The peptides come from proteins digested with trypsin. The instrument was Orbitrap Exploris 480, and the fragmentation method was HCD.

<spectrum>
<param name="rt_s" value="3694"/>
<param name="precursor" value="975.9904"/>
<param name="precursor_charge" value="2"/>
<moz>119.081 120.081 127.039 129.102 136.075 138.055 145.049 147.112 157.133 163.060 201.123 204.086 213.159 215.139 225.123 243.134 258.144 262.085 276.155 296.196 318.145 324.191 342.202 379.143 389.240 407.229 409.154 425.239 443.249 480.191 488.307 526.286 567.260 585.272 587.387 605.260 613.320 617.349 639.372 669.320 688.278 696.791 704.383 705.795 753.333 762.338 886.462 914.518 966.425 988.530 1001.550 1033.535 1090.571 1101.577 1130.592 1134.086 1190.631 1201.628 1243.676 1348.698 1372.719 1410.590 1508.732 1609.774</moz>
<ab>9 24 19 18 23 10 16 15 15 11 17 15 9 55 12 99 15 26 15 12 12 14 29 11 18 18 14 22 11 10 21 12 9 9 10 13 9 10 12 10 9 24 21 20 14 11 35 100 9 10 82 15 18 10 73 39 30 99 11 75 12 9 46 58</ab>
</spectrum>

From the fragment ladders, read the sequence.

The precursor ion at m/z 975.9904 carries charge 2+, so its neutral mass is 1949.966 Da.

The y-ion series, read from the C-terminus, with a start of 19.018 (water plus a proton):
y1 147.112: +128.094 = K
y2 276.155: +129.043 = E
y3 389.240: +113.085 = L/I
y4 488.307: +99.067 = V
y5 617.349: +129.042 = E
y6 704.383: +87.034 = S
y8 914.518: +210.135 = a gap that could be L/I + P
y9 1001.550: +87.032 = S
y10 1130.592: +129.042 = E
y11 1201.628: +71.036 = A
y12 1348.698: +147.070 = F
y13 1508.732: +160.034 = C(+57.02)
y14 1609.774: +101.042 = T
Going from the last y ion to the whole peptide (MH+): 341.20 = a gap (residues unknown)

Series: b; read from: N-terminus; start: a proton (1.007):
b2 243.134: +242.127 = a gap that could be E + L/I, or K + N
b3 342.202: +99.068 = V
b4 443.249: +101.047 = T

These steps get as far as {242.127}VTC(cam)FAES{210.135}SEVLEK, leaving the gaps open. L is written for L/I.

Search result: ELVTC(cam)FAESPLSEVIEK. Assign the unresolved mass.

EL weighs 242.127, for the gap of 242.127.
PL weighs 210.137, for the gap of 210.135.
Calculated mass 1949.966 Da; observed 1949.966 Da.

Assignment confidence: very high
Peak assignments: {"120.08": "immonium F", "129.10": "y_1-H2O", "147.11": "y_1", "201.12": "internal VT", "213.16": "internal LV", "215.14": "a_2", "225.12": "b_2-H2O", "243.13": "b_2", "258.14": "y_2-H2O", "262.09": "internal TC(cam)", "276.16": "y_2", "324.19": "b_3-H2O", "342.20": "b_3", "379.14": "internal C(cam)FA", "389.24": "y_3", "409.15": "internal TC(cam)F", "425.24": "b_4-H2O", "443.25": "b_4", "480.19": "internal TC(cam)FA", "488.31": "y_4", "526.29": "internal PLSEV", "585.27": "b_5-H2O", "617.35": "y_5", "639.37": "internal PLSEVI", "704.38": "y_6", "914.52": "y_8", "1001.55": "y_9", "1130.59": "y_10", "1201.63": "y_11", "1348.70": "y_12", "1508.73": "y_13", "1609.77": "y_14"}
Likely interfering peptide: GKHQQEEENEGGSILSGFTLEFLEHAFSVDKQIAK (4+), giving y_5 587.39, b_8 966.43, y_11 1243.68, y_12 1372.72, b_13 1410.59